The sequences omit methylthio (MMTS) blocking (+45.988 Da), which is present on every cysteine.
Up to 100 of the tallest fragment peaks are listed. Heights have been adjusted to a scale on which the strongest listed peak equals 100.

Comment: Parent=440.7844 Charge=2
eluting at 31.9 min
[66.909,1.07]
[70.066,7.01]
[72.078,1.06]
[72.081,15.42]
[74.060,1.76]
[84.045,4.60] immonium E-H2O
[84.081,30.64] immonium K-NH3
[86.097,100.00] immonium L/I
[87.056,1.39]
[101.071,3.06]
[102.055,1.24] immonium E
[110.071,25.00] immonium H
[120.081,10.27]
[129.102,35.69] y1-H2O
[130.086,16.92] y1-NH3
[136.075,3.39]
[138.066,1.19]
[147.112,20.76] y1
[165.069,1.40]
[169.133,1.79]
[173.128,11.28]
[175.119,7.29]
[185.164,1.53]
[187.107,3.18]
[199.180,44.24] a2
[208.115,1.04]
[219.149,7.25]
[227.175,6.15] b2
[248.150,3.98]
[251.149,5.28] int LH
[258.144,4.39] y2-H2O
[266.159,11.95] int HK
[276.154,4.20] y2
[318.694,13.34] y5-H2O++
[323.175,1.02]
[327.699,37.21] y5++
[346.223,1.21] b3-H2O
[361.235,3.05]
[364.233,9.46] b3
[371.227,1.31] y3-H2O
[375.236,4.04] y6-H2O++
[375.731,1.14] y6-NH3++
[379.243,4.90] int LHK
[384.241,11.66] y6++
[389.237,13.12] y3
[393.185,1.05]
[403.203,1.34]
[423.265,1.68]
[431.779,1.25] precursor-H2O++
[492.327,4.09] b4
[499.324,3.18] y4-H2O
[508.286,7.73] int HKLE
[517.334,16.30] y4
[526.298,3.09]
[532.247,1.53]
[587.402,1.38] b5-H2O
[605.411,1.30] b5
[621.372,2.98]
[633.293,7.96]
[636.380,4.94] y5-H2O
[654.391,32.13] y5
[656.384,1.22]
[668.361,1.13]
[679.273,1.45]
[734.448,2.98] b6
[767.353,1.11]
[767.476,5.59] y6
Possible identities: {"LLHKLEK": "99%"}
Molecular formula: C41H73N11O10
Calculated monoisotopic mass: 879.5542 Da
Precursor error: +0.1 ppm
Explained intensity: 81%
Cleavages seen: 6 of 6
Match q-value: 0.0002
From protein: Eukaryotic peptide chain release factor GTP-binding subunit (SUP35, P05453)
Protein positions: 617-623
Organism: Saccharomyces cerevisiae
Measured neutral mass: 879.554 Da

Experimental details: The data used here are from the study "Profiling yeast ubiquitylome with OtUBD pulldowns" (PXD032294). Sampled organism(s): Saccharomyces cerevisiae. Recorded for this sample: material: whole cell lysate, affinity pulldown eluate; medium: YPD; time: mid-exponential phase. The sample was digested using trypsin. Instrument used: Q Exactive.